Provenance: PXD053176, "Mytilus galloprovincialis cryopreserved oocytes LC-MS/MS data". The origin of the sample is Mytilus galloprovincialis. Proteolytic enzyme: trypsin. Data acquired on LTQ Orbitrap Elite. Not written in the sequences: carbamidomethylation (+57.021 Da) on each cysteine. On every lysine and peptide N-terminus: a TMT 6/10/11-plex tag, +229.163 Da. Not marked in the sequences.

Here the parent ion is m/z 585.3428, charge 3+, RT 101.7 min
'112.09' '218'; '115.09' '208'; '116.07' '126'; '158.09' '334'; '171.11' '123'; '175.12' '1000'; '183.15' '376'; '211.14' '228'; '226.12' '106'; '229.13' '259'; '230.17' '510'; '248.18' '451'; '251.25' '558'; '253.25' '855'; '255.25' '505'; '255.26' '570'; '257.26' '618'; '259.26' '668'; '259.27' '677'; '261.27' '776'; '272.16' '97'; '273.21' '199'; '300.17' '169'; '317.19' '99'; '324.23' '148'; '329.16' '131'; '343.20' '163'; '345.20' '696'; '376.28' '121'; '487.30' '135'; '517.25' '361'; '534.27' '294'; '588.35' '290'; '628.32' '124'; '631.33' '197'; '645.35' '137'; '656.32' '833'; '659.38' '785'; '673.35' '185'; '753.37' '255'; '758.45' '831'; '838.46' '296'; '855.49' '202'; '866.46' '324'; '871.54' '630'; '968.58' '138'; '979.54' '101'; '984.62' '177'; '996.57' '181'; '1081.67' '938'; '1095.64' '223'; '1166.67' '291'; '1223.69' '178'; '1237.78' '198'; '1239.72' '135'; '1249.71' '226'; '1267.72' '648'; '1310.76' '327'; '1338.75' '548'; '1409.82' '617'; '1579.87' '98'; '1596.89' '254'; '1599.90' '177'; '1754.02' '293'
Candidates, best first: {"N(deam)GDRPIIVATAVAAR": 0.99}
Chemical formula: C73[13C]4H133N22[15N]O23; Monoisotopic mass: 1753.0049 Da; Precursor mass error: +0.9 ppm; Intensity explained: 63%; Backbone bonds with an ion: 12 of 14; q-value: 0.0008; From protein: RNA helicase (MGAL_10B055358, A0A8B6C6W9); Protein positions: 656-670; Taxon: Mytilus galloprovincialis; Neutral mass: 1753.007 Da; Order not fixed by the main ion series: G2-D3
Peaks accounted for: imm R-NH3 at 112.09 | y(1)-NH3 at 158.09 | internal VA at 171.11 | y(1) at 175.12 | internal PI-CO at 183.15 | internal PI at 211.14 | y(2)-NH3 at 229.13 | tag ion at 230.17 | internal VAT at 272.16 | y(3)-NH3 at 300.17 | y(3) at 317.19 | internal PII at 324.23 | internal GDR at 329.16 | internal VATA at 343.20 | b(1) at 345.20 | y(5) at 487.30 | b(3) at 517.25 | y(6) at 588.35 | a(4) at 645.35 | b(4)-NH3 at 656.32 | y(7) at 659.38 | b(4) at 673.35 | b(5)-NH3 at 753.37 | y(8) at 758.45 | b(6)-NH3 at 866.46 | y(9) at 871.54 | a(7) at 968.58 | b(7)-NH3 at 979.54 | y(10) at 984.62 | b(7) at 996.57 | y(11) at 1081.67 | b(8) at 1095.64 | b(9) at 1166.67 | y(12) at 1237.78 | b(10)-H2O at 1249.71 | b(10) at 1267.72 | a(11) at 1310.76 | b(11) at 1338.75 | y(14) at 1409.82 | parent at 1754.02